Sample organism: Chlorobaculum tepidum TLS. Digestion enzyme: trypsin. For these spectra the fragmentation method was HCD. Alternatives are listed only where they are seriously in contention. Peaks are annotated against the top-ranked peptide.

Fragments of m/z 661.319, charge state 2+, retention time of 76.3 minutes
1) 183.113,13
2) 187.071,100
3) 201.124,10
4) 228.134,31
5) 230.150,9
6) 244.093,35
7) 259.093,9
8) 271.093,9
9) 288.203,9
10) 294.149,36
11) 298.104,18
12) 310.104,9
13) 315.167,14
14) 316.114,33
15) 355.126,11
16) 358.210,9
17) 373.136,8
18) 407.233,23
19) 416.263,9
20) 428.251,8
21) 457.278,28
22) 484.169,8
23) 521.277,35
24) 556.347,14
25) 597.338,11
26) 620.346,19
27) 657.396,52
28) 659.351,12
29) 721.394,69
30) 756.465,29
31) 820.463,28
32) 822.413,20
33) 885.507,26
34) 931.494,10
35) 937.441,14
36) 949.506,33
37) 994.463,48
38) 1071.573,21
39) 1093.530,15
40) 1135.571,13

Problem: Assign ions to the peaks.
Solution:
294.149 → y2 +M[+15.9949]K
407.233 → y3 +L
521.277 → y4 +N
620.346 → y5 +V
721.394 → y6 +T
820.463 → y7 +V
949.506 → y8 +E
1135.571 → y10 +GE
187.071 → b2 +GE
244.093 → b3 +G
373.136 → b4 +E
230.150 → y2-64
457.278 → y4-64
556.347 → y5-64
657.396 → y6-64
756.465 → y7-64
885.507 → y8-64
931.494 → y8-18
1071.573 → y10-64
355.126 → b4-18
484.169 → b5-18
183.113 → internal VT-18
201.124 → internal VT
228.134 → internal NL
259.093 → internal EE
298.104 → internal EGE-18
315.167 → internal TVN
316.114 → internal EGE
428.251 → internal TVNL

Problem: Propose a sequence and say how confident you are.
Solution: GEGEEVTVNLM[+15.9949]K
Confidence: 99%

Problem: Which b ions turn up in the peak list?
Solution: b2, b3 and b4.

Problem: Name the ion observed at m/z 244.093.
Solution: That peak, m/z 244.093, is b3: the first 3 residues (GEG), charge 1+.